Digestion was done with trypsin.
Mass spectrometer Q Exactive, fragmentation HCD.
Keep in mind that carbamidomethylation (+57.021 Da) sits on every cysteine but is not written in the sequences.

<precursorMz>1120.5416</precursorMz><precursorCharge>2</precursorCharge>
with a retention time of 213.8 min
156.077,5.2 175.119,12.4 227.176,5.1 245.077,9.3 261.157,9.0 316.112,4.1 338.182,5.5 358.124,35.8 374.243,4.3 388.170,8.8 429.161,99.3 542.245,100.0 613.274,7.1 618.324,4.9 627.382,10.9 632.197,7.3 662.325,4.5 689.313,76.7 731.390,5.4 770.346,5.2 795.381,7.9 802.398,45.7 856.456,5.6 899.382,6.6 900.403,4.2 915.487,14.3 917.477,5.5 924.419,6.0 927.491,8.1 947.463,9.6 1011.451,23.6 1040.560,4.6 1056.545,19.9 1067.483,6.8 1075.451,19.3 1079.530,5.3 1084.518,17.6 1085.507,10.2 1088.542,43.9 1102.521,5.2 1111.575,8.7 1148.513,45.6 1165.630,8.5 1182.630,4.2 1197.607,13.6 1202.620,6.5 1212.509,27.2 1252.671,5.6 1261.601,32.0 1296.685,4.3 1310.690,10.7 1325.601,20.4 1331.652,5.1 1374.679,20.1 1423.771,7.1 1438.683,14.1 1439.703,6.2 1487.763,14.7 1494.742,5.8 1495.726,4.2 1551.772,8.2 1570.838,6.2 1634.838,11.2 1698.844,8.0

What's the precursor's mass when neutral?
2239.069 Da, i.e. (m/z − 1.00728) × 2.

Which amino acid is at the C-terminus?
Arginine, R.

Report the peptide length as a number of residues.
19 residues.

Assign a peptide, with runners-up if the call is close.
[+42.0106]-ADEALFLLLHSEM[+15.9949]VAGM[+15.9949]YR
Confidence: very high, 99%

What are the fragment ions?
y1 at 175.119, int(LL) at 227.176, int(DE) at 245.077, int(DEA) at 316.112, y2 at 338.182, b3 at 358.124, int(LFL) at 374.243, b4 at 429.161, b5 at 542.245, y5 at 613.274, b6 at 689.313, y7-CH4SO at 795.381, b7 at 802.398, b8 at 915.487, y8-CH4SO at 924.419, y9-CH4SO at 1011.451, y9 at 1075.451, p-CH4SO²⁺ at 1088.542, y10-CH4SO at 1148.513, b10 at 1165.630, y10 at 1212.509, b11 at 1252.671, y11-CH4SO at 1261.601, y11 at 1325.601, y12-CH4SO at 1374.679, y12 at 1438.683, y13-CH4SO at 1487.763, y13 at 1551.772, y14-CH4SO at 1634.838, b15 at 1698.844

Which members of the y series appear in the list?
y1, y2, y5, y9, y10, y11, y12 and y13.

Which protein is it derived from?
Trafficking protein particle complex subunit 6B (TRAPPC6B, H0ZP73), residues 2 to 20.

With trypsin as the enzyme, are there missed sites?
No, none.

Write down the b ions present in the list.
b3, b4, b5, b6, b7, b8, b10, b11 and b15.